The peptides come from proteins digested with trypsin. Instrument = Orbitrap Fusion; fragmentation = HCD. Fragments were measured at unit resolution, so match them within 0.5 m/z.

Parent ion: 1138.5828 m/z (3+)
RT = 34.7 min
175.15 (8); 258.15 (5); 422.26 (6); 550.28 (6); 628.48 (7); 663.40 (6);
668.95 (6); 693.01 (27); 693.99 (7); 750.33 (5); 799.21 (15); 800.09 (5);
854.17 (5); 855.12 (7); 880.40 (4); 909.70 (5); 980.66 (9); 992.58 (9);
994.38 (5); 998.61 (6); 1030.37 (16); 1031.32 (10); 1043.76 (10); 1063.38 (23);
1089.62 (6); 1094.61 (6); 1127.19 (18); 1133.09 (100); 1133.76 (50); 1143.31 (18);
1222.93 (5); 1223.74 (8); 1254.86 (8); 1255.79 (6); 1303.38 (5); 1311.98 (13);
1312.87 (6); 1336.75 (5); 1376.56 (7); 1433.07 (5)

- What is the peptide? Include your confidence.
  LNGHQLENHALKVSYIPDEQITQGPENGRR
Confidence: 99%

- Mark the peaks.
  y1 (175.15), y11^2+ (628.48), y12^2+ (693.01), y13^2+ (750.33), y14^2+ (799.21), y17^2+ (980.66), y18^2+ (1030.37), y22^2+ (1254.86), y23^2+ (1311.98), y24^2+ (1376.56), y25^2+ (1433.07), b4 (422.26), b5 (550.28), b6 (663.40), b9 (1043.76), b16^2+ (909.70), y26-H2O^3+ or y26-NH3^3+ (992.58)

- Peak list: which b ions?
  b4, b5, b6, b9 and b16.